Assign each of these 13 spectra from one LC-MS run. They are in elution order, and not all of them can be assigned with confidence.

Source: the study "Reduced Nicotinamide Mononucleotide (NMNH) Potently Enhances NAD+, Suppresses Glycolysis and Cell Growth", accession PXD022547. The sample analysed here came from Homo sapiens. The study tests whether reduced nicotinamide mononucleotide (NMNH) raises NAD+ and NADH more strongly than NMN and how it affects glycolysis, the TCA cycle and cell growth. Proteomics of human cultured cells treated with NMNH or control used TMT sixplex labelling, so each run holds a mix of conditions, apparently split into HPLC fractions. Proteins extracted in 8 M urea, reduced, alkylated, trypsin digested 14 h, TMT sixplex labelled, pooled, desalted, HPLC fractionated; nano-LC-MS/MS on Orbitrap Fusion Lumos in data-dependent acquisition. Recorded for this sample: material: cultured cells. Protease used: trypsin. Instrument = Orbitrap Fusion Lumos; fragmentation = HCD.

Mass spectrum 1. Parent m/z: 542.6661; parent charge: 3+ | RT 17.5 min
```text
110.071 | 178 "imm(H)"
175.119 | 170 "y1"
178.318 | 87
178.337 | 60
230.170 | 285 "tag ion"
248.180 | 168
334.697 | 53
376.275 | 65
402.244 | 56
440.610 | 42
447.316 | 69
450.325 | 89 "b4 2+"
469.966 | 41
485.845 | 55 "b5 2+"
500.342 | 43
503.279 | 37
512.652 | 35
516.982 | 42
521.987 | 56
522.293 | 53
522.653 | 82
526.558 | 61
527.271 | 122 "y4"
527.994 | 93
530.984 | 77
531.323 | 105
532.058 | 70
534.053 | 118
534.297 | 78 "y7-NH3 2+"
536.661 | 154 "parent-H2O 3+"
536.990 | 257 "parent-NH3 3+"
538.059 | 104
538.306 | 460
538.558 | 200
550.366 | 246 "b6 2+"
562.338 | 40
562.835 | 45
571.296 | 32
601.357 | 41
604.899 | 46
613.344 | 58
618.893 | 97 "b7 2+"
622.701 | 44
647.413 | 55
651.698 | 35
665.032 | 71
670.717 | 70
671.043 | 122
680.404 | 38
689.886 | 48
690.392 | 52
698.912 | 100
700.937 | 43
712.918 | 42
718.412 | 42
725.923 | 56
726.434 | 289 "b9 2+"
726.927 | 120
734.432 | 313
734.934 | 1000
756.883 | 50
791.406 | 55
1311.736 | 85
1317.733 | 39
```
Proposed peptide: (tmt)-KALK(tmt)AEHTNR [30%] or K(tmt)ALK(tmt)AEHTNR [20%]
The site of the modification is ambiguous.

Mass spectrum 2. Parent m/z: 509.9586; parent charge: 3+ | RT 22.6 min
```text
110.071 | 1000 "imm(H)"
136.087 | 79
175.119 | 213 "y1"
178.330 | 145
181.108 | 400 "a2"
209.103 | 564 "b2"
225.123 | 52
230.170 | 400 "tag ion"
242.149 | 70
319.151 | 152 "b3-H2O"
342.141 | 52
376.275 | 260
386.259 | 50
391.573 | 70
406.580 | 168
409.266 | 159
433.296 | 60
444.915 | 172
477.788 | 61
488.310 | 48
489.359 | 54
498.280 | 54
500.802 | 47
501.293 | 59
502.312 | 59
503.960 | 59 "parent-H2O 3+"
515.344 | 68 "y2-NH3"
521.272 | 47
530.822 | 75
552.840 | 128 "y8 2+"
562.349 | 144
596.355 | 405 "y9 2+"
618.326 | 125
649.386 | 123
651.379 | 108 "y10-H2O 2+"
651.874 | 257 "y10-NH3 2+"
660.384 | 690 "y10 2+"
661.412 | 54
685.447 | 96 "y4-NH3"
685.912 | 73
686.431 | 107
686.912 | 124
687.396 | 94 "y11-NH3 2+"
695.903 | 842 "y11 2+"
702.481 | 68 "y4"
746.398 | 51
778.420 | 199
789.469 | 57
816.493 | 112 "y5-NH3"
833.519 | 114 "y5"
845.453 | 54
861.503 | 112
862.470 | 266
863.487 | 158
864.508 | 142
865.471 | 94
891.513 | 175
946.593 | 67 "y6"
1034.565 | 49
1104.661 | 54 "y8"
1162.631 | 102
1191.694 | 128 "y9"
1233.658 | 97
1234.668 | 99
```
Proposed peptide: HAQSGTIMAVK(tmt)R [99%]

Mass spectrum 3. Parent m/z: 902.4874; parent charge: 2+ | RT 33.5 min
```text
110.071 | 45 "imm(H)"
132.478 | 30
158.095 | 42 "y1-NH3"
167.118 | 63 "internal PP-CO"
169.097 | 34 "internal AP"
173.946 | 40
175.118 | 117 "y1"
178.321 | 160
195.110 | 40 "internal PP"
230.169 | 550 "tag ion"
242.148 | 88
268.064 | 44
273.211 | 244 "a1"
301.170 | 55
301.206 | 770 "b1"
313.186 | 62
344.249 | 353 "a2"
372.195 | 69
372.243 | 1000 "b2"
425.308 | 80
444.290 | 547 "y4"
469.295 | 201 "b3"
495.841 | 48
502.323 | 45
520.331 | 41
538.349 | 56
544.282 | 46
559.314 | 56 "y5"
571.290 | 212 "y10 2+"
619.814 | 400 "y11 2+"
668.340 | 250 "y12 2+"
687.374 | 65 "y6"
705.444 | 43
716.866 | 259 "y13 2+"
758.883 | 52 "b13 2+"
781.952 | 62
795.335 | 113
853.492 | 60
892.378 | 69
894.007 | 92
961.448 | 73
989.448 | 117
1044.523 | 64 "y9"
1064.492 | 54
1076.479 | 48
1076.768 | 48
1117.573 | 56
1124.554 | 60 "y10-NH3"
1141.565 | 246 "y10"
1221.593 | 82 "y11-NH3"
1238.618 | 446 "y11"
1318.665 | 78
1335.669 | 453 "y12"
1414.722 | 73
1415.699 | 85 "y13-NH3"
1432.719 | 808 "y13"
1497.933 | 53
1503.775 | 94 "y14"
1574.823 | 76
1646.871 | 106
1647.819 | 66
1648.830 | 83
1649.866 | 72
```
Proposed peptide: (tmt)-AAPPPPGYHQN(deam)GVIR [99%]

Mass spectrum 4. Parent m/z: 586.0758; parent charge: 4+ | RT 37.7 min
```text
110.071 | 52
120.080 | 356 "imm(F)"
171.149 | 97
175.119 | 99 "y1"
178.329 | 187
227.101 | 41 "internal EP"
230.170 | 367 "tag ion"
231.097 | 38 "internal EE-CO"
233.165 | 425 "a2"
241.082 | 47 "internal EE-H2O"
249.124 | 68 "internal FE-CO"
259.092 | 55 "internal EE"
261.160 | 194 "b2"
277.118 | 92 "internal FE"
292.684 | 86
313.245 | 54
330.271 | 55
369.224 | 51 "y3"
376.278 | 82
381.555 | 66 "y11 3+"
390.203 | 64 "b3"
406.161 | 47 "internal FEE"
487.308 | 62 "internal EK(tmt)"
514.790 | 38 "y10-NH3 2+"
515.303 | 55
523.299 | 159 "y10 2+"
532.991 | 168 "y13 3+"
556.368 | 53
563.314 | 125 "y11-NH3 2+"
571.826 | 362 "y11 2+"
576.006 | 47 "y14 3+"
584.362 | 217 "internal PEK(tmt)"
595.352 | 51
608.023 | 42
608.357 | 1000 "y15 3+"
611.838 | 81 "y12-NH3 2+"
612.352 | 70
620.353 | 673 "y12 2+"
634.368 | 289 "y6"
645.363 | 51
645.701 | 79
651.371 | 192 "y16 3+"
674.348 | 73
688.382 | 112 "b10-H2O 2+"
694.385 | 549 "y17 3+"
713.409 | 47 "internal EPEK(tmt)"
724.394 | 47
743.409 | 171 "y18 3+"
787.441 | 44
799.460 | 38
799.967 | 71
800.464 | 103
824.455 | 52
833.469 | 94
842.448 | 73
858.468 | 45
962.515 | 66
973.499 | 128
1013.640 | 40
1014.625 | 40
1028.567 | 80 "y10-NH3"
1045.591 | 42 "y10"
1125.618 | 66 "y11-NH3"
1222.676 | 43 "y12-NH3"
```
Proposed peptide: LFEEPEK(tmt)PPPTGRPPAPPR [99%]

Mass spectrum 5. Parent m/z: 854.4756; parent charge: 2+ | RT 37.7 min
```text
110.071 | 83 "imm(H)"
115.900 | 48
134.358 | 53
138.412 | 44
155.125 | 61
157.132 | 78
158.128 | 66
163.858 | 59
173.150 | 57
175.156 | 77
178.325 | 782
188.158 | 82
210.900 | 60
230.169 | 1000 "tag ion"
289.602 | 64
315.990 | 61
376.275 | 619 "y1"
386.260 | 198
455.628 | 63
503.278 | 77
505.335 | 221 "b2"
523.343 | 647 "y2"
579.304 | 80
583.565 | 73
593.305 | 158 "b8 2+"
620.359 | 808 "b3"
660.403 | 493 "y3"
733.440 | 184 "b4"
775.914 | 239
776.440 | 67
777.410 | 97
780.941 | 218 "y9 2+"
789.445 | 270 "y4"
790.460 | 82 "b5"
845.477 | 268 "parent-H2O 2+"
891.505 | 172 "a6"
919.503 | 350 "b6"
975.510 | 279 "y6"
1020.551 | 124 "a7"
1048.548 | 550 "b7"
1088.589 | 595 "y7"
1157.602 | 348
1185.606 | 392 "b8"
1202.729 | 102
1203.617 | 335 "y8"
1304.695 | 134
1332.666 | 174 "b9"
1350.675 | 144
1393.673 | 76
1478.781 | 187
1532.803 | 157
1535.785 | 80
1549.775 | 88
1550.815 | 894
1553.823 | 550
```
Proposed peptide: FK(tmt)DLGEEHFK(tmt) [99%]

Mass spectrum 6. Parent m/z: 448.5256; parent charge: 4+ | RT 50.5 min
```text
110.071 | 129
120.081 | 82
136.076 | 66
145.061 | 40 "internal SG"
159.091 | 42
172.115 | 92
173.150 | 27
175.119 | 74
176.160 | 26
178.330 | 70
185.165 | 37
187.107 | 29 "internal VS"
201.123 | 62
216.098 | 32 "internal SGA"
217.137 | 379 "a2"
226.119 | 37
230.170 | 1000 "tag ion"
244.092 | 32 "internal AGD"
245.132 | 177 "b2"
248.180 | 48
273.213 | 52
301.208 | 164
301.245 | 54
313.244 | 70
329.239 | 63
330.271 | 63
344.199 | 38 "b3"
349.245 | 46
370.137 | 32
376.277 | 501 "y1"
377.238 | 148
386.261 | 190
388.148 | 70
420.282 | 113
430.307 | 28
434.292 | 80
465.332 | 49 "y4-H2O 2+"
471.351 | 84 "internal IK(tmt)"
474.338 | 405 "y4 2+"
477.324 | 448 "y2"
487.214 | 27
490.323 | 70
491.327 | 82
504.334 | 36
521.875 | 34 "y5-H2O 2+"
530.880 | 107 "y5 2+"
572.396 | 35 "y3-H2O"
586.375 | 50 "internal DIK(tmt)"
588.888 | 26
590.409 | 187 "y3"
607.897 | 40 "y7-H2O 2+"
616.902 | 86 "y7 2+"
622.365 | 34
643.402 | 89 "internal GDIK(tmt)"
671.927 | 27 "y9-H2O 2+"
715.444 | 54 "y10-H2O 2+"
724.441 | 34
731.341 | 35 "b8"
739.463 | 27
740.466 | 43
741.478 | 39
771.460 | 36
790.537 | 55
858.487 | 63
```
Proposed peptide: MLVSGAGDIK(tmt)LTK(tmt) [99%]

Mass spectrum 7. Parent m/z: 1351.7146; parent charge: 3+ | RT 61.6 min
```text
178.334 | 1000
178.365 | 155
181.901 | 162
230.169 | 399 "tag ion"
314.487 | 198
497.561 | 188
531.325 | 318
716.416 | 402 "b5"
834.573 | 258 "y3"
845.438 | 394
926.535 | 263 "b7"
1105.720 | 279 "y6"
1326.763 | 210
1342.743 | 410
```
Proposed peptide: (tmt)-TVASQPISTQTLVEGENDEQSSTDQASAIK(tmt)TK(tmt) isolated at M+2 [60%]

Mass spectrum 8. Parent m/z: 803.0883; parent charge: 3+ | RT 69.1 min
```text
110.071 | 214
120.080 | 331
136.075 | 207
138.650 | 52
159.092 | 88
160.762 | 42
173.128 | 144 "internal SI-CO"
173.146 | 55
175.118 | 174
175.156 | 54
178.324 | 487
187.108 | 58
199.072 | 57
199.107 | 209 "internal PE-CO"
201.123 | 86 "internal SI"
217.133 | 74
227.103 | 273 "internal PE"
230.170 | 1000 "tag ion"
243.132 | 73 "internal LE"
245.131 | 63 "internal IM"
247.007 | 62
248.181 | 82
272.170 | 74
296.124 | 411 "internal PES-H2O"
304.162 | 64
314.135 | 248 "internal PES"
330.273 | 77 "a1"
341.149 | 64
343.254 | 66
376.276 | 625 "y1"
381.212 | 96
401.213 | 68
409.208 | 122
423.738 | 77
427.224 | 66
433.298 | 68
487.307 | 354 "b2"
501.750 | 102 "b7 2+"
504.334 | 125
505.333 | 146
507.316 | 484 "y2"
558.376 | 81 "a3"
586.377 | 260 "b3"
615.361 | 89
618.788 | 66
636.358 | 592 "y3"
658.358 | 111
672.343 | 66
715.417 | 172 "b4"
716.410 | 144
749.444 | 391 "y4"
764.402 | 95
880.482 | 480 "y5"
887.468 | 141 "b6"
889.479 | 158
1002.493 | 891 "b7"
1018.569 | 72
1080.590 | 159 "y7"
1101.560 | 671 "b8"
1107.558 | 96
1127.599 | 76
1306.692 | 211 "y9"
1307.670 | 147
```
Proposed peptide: K(tmt)EVEGDDVPESIMLEMK(tmt) [99%]

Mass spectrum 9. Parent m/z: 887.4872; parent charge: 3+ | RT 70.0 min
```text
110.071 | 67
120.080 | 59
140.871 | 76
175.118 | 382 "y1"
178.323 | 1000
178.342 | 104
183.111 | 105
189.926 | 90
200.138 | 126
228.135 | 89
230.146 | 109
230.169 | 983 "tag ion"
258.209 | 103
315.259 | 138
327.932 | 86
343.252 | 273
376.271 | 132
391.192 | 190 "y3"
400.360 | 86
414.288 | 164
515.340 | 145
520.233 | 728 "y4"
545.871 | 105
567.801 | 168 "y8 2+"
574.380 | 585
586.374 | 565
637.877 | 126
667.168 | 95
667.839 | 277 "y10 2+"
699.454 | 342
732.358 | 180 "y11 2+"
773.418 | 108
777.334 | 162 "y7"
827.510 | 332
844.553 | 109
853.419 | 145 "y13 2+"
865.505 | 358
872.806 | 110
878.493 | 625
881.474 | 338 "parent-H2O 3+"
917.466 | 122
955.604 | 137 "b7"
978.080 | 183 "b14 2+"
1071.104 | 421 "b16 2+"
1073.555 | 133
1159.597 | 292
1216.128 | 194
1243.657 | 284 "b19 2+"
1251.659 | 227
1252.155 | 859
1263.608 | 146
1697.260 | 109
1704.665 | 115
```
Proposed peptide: LATALQK(tmt)LEEAEK(tmt)AADESER [90%]

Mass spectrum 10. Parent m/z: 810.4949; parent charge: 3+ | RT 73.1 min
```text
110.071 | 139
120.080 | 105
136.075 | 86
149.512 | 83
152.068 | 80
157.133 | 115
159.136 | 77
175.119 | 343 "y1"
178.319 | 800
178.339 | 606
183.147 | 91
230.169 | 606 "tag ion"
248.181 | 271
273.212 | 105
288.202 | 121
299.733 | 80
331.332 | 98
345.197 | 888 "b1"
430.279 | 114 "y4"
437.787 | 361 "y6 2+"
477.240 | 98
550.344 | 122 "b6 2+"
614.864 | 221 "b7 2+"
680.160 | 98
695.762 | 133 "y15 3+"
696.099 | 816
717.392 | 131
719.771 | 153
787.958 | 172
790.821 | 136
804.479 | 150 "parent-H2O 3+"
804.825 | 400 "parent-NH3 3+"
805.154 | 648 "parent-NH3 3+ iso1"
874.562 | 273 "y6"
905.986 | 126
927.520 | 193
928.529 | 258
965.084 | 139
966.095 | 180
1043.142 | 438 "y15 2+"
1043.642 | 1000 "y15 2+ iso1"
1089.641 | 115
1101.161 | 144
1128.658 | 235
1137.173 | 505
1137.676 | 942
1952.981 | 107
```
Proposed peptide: (tmt)-N(deam)GK(tmt)VIQEIVDK(tmt)SGVVR [65%]

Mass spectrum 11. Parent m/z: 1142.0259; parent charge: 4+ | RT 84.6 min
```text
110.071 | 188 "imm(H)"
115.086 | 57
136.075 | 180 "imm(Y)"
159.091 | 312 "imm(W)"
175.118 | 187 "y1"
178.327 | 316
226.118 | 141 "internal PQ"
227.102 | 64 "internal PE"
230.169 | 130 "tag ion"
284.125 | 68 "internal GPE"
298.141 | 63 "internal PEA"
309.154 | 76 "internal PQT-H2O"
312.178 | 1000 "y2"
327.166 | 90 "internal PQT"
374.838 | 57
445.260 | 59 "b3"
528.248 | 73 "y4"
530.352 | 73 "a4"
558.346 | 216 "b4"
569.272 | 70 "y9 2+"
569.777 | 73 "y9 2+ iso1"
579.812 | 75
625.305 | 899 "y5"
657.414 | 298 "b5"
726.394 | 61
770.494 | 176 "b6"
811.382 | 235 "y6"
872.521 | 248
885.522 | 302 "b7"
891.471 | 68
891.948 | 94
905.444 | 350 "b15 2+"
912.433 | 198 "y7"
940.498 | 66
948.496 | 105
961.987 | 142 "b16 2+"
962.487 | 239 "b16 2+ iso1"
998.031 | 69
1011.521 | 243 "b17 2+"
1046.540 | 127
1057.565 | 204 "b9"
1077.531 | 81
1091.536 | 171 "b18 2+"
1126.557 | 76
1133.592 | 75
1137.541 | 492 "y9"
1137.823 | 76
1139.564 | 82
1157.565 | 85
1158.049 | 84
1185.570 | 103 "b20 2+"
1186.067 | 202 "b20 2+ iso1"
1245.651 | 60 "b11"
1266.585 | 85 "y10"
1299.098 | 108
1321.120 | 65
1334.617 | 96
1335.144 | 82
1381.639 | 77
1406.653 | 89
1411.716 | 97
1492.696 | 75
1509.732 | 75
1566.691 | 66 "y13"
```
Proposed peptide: (tmt)-GTGLVLDGDTSYTYHLVC(cam)MGPEASGWGQDEPQTWPTDHR isolated at M+2 [99%]

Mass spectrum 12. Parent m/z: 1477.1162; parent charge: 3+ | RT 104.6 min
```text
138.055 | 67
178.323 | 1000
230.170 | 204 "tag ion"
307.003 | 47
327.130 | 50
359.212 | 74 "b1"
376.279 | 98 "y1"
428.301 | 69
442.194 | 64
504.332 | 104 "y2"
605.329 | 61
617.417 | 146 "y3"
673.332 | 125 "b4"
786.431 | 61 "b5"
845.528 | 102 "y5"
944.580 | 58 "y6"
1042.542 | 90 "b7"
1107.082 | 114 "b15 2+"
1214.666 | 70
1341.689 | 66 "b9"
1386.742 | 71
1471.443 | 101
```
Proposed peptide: (tmt)-EANELQQWINEK(tmt)EAALTSEEVGADLEQVEVLQK(tmt) isolated at M+1 [90%]

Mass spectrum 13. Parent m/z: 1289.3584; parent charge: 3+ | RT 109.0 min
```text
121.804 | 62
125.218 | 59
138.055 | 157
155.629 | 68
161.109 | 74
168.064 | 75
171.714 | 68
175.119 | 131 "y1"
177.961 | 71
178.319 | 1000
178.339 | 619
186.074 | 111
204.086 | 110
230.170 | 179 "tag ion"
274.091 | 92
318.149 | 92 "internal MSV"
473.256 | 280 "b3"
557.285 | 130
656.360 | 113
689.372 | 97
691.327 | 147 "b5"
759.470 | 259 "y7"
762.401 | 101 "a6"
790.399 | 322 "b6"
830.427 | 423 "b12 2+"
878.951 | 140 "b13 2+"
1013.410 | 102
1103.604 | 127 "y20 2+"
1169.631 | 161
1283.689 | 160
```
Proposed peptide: (tmt)-GADMSVPDEK(tmt)GNPPLWLALANNLEDIASTLVR isolated at M+1 [60%]